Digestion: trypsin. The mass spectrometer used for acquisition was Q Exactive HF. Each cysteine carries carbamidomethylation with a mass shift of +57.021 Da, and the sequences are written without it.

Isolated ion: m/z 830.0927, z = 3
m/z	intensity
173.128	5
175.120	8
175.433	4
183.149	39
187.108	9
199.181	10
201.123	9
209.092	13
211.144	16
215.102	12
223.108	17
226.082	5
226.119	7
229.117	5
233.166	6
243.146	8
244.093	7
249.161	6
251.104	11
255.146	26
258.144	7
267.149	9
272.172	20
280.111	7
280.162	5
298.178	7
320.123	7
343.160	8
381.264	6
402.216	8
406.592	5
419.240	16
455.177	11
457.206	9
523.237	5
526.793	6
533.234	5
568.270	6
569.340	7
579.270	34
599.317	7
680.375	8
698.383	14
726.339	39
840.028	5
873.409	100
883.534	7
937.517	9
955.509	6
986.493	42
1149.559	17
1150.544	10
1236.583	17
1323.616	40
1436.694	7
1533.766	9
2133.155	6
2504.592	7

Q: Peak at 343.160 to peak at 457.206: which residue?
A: The gap is 114.046, which matches asparagine (N), residue mass 114.043.

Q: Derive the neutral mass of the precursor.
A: Subtract 1.00728 from the m/z and multiply the result by 3: 2487.256 Da.

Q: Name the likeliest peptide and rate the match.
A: VDQNKLKEPISSYIFFCFPR 99%

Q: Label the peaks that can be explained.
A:
173.128 → int(IS-CO)
175.120 → y1
183.149 → int(PI-CO)
187.108 → a2
201.123 → int(IS)
211.144 → int(PI)
215.102 → b2
223.108 → int(SY-CO)
243.146 → int(NK)
244.093 → int(DQ)
251.104 → int(SY)
255.146 → y2-NH3
258.144 → int(KE)
272.172 → y2
298.178 → int(PIS)
343.160 → b3
402.216 → y3-NH3
419.240 → y3
455.177 → int(FFC)
457.206 → b4
526.793 → b9(2+)
568.270 → b5-NH3
579.270 → y4
680.375 → b6-H2O
698.383 → b6
726.339 → y5
873.409 → y6
937.517 → b8-H2O
955.509 → b8
986.493 → y7
1149.559 → y8
1236.583 → y9
1323.616 → y10
1436.694 → y11
1533.766 → y12

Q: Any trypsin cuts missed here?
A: The enzyme failed to cut after K5 and K7, giving a count of 2.

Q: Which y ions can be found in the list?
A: y1, y2, y3, y4, y5, y6, y7, y8, y9, y10, y11 and y12.

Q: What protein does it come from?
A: Osteomodulin (Omd, Q9Z1S7, Rattus norvegicus), residues 337 to 356.